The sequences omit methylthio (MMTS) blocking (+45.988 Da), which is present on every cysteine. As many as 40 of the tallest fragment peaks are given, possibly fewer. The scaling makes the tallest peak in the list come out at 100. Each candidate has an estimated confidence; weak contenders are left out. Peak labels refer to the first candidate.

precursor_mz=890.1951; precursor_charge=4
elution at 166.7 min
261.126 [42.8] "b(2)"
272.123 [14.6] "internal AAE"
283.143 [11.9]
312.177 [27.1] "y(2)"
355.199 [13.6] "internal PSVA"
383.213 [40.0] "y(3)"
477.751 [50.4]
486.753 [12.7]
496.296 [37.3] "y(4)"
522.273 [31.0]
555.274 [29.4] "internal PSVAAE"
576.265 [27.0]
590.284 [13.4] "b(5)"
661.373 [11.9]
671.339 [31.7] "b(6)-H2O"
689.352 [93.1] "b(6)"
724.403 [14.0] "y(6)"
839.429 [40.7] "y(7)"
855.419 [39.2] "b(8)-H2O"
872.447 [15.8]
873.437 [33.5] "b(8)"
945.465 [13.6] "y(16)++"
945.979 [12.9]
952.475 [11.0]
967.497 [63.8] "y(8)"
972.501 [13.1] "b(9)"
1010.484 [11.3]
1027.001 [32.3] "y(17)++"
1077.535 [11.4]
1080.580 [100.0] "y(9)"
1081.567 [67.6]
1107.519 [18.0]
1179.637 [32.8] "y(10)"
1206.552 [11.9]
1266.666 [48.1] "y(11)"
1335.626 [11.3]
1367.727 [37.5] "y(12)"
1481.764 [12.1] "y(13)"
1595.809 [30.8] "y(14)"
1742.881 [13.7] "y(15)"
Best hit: IM[+15.9949]ISEVPSVAAEYVYFFNNTSVIQDEVLAHR, probability 99%
Modifications: oxidation on M2 | Formula: C161H245N39O50S | Bond coverage: 20 of 30 | Source protein: DNA-directed RNA polymerases I and III subunit RPAC1 (RPC40, P07703) | Protein positions: 70-100 | Protein's organism: Saccharomyces cerevisiae | Observed mass: 3556.751 Da

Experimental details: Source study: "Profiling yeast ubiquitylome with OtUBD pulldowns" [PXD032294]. The sample was prepared from Saccharomyces cerevisiae. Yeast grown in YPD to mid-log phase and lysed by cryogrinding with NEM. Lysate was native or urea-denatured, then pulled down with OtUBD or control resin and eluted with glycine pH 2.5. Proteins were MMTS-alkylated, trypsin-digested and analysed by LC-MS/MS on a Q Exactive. Sample conditions: material: whole cell lysate, affinity pulldown eluate; medium: YPD; time: mid-exponential phase. Peptides were produced with trypsin as the protease. Acquisition was done on Q Exactive.